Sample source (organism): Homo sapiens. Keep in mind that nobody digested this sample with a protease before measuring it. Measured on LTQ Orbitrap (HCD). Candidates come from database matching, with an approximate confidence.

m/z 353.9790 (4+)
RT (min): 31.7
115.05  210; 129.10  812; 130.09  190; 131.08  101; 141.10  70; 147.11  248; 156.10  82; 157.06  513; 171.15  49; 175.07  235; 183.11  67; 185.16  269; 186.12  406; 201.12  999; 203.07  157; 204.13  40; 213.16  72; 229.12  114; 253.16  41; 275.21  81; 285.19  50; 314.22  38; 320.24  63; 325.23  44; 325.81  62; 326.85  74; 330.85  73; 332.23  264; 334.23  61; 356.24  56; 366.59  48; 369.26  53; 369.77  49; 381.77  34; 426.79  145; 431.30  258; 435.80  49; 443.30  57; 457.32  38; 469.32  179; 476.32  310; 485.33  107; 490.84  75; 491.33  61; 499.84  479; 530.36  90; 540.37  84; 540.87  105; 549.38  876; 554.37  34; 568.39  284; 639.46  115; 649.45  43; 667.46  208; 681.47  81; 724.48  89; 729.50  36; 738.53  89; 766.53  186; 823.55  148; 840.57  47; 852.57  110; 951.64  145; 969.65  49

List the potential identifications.
SDIVIRAKVVGKK (99%)

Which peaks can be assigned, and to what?
y1-H2O: 129.10
y1-NH3: 130.09
y1: 147.11
a2: 175.07
b2: 203.07
y2: 275.21
VGK internal: 285.19
y3-H2O: 314.22
y3: 332.23
RAK internal: 356.24
y10+++: 366.59
VIR internal: 369.26
y4: 431.30
y8++: 443.30
IRAK internal: 469.32
y9-NH3++: 491.33
y9++: 499.84
y5: 530.36
y10-NH3++: 540.87
y10++: 549.38
y7: 729.50